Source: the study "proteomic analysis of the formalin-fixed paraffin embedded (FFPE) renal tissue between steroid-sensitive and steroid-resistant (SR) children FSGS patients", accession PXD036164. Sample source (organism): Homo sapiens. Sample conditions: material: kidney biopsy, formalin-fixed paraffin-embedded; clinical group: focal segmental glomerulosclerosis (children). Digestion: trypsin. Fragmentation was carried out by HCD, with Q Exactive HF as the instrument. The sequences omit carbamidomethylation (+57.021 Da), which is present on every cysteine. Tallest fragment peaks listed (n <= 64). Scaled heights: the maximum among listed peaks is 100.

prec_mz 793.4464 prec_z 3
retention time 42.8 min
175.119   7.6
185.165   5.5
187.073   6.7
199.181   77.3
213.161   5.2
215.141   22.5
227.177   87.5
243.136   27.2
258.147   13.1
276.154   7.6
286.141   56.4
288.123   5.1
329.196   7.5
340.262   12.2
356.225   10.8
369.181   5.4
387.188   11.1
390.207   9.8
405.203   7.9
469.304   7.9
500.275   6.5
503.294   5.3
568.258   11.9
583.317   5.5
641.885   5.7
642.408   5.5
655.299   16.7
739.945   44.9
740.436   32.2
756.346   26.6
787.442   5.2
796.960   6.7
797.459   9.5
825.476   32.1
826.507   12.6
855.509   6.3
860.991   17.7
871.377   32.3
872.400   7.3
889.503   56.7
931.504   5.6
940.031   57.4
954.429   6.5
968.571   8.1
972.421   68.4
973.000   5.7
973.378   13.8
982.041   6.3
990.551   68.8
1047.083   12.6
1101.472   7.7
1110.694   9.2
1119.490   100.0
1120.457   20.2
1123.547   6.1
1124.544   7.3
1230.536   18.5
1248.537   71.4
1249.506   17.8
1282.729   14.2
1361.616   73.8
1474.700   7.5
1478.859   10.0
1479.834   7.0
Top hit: ADVLTTGAGNPVGDK[Methyl]LNVITVGPR, 0.80; else ADVLTTGAGNPVGD[Methyl]KLNVITVGPR, 0.05
Source protein: Catalase (CAT, P04040) | Taxon: Homo sapiens | Measured neutral mass: 2377.317 Da
Identified fragments, assuming the first:
y1	175.119
b2	187.073
a3	258.147
b3	286.141
y3	329.196
int. PVGD	369.181
b5	500.275
b6-H2O	583.317
y12 2+	641.885
y14 2+	739.945
parent-H2O 3+	787.442
y15 2+	796.960
y15 2+ iso1	797.459
y16 2+	825.476
y8	855.509
y17 2+	860.991
y18 2+	889.503
y19-NH3 2+	931.504
y19 2+	940.031
y9	968.571
y20-NH3 2+	982.041
y20 2+	990.551
y21 2+	1047.083
y10	1110.694
y12	1282.729
y14	1478.859